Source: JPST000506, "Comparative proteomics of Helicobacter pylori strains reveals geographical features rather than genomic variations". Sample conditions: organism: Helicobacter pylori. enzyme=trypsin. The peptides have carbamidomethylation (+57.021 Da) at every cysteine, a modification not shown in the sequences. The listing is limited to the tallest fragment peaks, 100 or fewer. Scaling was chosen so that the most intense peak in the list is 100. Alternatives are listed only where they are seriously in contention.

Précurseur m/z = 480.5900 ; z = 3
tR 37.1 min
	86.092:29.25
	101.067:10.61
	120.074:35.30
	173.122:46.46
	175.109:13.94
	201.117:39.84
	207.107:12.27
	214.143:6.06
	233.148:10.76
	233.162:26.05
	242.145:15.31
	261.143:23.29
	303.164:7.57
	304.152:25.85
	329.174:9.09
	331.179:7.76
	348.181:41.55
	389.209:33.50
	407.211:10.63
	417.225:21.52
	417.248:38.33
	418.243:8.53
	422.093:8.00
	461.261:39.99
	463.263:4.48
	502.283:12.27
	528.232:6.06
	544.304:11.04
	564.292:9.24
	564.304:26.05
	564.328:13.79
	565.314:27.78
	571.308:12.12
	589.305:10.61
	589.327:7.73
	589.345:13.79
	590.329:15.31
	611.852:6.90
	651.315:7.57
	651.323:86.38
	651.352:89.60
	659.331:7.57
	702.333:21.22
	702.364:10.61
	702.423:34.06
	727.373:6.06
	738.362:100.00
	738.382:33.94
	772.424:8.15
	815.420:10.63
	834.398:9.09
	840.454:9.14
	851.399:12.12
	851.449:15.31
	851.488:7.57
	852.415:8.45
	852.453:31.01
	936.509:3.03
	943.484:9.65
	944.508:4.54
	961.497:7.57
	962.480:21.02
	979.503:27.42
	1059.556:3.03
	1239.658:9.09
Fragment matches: 304.15 [y2] | 348.18 [b3] | 417.23 [y7-H2O(2+)] | 417.25 [y3] | 564.30 [y4] | 571.31 [b5-H2O] | 589.33 [b5] | 651.35 [y5] | 702.42 [b6] | 738.38 [y6] | 772.42 [b7-NH3] | 851.45 [y7] | 961.50 [y8-H2O] | 962.48 [y8-NH3] | 979.50 [y8] | 1239.66 [y10]
Match: SLFLQLSSFLER (confidence 99%)
Mods: none; Monoisotopic mass: 1438.7820 Da; Precursor error: -23.5 ppm; Share of listed intensity explained: 32%; Bond coverage: 9 of 11; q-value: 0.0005; Neutral mass: 1438.748 Da; Order taken from the database: S1-L2, E11-R12